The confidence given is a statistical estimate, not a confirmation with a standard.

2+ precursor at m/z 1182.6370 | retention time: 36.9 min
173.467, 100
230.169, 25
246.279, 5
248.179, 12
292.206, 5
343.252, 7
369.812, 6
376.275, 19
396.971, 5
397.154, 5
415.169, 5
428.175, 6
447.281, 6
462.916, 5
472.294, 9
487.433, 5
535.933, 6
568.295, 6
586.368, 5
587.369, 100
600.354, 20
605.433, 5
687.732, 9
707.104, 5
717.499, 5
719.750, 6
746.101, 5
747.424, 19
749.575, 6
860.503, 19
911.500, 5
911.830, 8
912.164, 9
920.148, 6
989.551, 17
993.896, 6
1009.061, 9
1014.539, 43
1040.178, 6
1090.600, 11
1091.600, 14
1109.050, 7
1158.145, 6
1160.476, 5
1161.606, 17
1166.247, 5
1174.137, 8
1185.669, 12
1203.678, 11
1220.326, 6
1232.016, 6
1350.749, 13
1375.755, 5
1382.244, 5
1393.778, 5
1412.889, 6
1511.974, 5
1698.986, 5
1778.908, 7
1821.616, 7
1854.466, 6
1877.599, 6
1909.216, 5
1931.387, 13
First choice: (+229.16)-IEQFIETLFPSQDPNK(+229.16)
Assignment confidence: 99%
Calculated monoisotopic mass: 2363.2779 Da
Mass error: -7.8 ppm
Intensity explained: 50%
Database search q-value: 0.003
Source protein: Squalene synthase (CTHT_0047830, G0SAU6)
Position in protein: 345-360
Taxon: Chaetomium thermophilum
Observed mass: 2363.259 Da
Specificity: one end was not made by the enzyme
Residues whose order the peaks leave open: P10-D13, P14-N15
Assignments: 587.369 (y3), 1014.539 (y7), 230.169 (cleaved tag), 600.354 (b3), 376.275 (y1), 747.424 (b4), 860.503 (b5), 1161.606 (y8), 989.551 (b6), 1091.600 (b7 M+1), 1350.749 (b9), 1185.669 (b8-H2O), 1203.678 (b8), 1090.600 (b7), 472.294 (b2), 1174.137 (parent-NH3 2+), 343.252 (b1), 428.175 (internal PSQD), 1375.755 (y10)

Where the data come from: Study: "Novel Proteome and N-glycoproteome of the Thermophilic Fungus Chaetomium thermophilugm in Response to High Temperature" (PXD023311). The sample analysed here came from Thermochaetoides thermophila. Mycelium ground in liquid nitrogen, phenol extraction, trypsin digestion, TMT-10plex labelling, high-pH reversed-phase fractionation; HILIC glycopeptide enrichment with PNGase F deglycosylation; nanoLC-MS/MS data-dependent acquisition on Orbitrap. Recorded for this sample: strain: CGMCC 3.17990; material: mycelium; medium: CCM medium; time: 3 days growth; temperature: 30, 50 and 55 °C mixed in one TMT set; fraction: 14. The proteins were cleaved with trypsin. Fragmentation: HCD; instrument: Q Exactive Plus.